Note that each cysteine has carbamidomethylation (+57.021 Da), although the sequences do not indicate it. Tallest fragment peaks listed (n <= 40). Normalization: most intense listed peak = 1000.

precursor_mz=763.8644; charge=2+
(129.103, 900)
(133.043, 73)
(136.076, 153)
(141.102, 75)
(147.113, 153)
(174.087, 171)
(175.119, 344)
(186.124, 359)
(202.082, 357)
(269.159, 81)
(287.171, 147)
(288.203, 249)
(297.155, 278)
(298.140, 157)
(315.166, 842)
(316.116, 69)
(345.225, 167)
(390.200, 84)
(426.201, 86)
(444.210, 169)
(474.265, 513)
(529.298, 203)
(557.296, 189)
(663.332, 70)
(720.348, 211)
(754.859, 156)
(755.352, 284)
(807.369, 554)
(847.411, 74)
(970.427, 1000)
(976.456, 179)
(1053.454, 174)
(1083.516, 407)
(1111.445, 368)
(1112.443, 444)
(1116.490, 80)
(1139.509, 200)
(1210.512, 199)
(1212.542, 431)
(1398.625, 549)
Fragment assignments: 136.076 [immonium Y], 175.119 [y1], 186.124 [b2], 287.171 [a3], 288.203 [y2], 297.155 [b3-H2O], 298.140 [b3-NH3], 315.166 [b3], 316.116 [int. GEE], 345.225 [y3], 426.201 [b4-H2O], 444.210 [b4], 474.265 [y4], 529.298 [a5], 557.296 [b5], 720.348 [b6], 754.859 [precursor-H2O²⁺], 755.352 [precursor-NH3²⁺], 807.369 [y7], 970.427 [y8], 1053.454 [b9], 1083.516 [y9], 1212.542 [y10], 1398.625 [y12]
Interpretation: KGEEIYSMDEGIR - 0.99
Mods: none
Elemental formula: C64H103N17O24S
Precursor error: +3.9 ppm
Share of listed intensity explained: 69%
Protein's organism: Homo sapiens
Stretches of unproven order: S7-D9

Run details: This one is from Homo sapiens. Conditions of this sample: run type: fraction series; strain: Hep3B; material: cells; health: hepatocellular carcinoma; method: Q Exactive, data-dependent LC-MS/MS; fraction: fraction 18. MS2 fragmentation method: HCD.